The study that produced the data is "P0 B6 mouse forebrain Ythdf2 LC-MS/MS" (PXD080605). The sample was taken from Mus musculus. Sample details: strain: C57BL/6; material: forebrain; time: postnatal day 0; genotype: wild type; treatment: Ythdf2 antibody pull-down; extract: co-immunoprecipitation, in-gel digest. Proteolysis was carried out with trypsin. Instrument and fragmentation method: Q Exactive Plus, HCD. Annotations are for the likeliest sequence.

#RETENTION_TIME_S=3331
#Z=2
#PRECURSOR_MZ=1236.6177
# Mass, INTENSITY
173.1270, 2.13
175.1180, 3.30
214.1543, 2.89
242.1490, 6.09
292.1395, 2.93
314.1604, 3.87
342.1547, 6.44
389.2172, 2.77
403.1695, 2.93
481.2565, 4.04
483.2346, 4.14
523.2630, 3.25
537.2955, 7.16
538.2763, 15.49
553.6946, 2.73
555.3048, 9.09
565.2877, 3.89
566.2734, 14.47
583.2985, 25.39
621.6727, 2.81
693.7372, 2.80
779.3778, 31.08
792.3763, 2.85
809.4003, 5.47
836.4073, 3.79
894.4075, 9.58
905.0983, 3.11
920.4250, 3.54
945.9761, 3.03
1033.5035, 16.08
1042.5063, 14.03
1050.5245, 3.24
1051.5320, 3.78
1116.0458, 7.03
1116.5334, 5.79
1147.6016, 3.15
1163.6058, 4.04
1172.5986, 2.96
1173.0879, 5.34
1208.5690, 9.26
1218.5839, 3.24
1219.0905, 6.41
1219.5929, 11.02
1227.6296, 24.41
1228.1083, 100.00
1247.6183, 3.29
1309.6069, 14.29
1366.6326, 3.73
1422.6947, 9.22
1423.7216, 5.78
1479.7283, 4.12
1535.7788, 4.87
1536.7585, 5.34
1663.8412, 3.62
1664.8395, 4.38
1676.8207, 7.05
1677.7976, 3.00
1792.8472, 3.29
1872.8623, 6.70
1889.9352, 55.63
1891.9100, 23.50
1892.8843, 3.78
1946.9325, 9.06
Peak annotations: y1 +R = 175.12; y4 +NYA = 523.26; y7 +AAN = 779.38; y8 +D = 894.41; y11 +GKE = 1208.57; y12 +T = 1309.61; y13 +I = 1422.69; y14 +L = 1535.78; y15 +Q = 1663.84; y16 +E = 1792.85; y17 +P = 1889.94; y18^2 +H[+57.0215] = 1042.51; y19^2 +F = 1116.05; y20^2 +L = 1172.60; b2 +QL = 242.15; b3 +F = 389.22; b4 +H[+57.0215] = 583.30; b6 +PE = 809.40; b8 +QL = 1050.52; b9 +I = 1163.61; b4-H2O = 565.29; b4-NH3 = 566.27; b6-NH3 = 792.38; b7-NH3 = 920.43; b8-NH3 = 1033.50; b10-NH3 = 1247.62; b14-NH3 = 1676.82; a2 = 214.15; a4 = 555.30; precursor-H2O^2 = 1227.63; precursor-NH3^2 = 1228.11; internal H[+57.0215]P = 292.14; internal FH[+57.0215]-CO = 314.16; internal FH[+57.0215] = 342.15; b8+i = 1051.53; y15+i = 1664.84
Matches:
1. QLFH[+57.0215]PEQLITGKEDAANNYAR, probability 0.90
Formula: C108H166N32O35; Matched intensity: 73%; Backbone bonds with an ion: 14 of 20; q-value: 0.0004; Residues whose order the peaks leave open: G11-E13, A15-N17, N18-A20